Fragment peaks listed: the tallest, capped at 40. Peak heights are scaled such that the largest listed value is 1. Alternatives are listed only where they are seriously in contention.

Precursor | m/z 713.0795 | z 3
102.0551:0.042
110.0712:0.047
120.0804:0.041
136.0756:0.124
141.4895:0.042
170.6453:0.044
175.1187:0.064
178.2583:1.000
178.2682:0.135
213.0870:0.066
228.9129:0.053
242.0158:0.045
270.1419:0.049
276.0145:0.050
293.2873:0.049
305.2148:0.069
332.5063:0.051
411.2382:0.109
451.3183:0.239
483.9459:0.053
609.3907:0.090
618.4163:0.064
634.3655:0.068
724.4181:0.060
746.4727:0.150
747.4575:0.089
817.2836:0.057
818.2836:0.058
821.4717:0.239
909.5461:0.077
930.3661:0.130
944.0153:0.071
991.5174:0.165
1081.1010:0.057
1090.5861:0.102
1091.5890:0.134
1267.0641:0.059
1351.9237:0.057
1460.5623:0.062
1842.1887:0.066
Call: NGVIHLIDEVLIPDSAK[TMTpro]
Probability: 99%
Modified residues: a TMTpro tag on K17
Chemical formula: C90[13C]7H162N22[15N]2O29
Monoisotopic mass: 2136.2115 Da
Explained intensity: 34%
Bond coverage: 8 of 16
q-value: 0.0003
Protein's organism: Mus musculus
Measured neutral mass: 2136.217 Da
Assignments:
mz,ion
451.32,y1
609.39,y3
724.42,y4
821.47,y5
411.24,y5++
634.37,b6
747.46,b7
991.52,b9
1090.59,b10
102.06,immonium E
110.07,immonium H
305.21,intact tag
1091.59,b10 iso1

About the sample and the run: Derived from Mus musculus. The sample: material: heart. Proteolysis was carried out with trypsin. The fragmentation method was HCD, and the measurements were made on Orbitrap Fusion Lumos.